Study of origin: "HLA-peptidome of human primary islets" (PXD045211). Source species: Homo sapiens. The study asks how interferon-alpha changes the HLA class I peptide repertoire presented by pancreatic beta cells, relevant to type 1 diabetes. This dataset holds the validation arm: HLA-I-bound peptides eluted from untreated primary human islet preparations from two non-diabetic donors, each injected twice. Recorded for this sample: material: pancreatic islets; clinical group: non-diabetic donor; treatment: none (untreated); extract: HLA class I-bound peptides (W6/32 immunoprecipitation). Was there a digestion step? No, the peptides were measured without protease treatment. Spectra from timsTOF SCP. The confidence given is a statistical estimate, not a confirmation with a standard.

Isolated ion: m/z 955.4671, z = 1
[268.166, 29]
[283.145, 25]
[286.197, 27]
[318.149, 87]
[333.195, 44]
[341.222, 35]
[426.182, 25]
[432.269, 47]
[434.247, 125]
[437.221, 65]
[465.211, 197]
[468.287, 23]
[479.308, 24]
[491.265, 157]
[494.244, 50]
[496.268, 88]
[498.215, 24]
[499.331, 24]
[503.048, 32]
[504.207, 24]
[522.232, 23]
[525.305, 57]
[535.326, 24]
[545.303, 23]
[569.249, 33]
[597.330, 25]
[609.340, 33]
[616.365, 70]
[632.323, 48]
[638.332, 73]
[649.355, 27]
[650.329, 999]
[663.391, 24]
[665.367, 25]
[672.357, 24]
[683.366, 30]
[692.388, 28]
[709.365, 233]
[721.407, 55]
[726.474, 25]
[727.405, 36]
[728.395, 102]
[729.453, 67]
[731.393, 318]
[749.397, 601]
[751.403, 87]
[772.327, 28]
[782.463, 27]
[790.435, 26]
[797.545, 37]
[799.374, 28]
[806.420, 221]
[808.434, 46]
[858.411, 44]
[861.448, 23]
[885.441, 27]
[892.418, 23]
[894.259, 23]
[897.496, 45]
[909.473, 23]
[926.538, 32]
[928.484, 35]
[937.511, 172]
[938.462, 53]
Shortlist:
  PGYFGKVGM (0.99)
Modifications: none; Calculated monoisotopic mass: 954.4633 Da; Matched intensity: 60%; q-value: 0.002; Organism: Homo sapiens; Measured neutral mass: 954.460 Da; Order taken from the database: G2-Y3
Annotated peaks: 318.149: b3, 333.195: internal FGK, 434.247: y4, 437.221: a4, 465.211: b4, 491.265: y5, 494.244: a5, 522.232: b5, 632.323: b6-H2O, 638.332: y6, 650.329: b6, 721.407: a7, 731.393: b7-H2O, 749.397: b7, 806.420: b8, 858.411: y8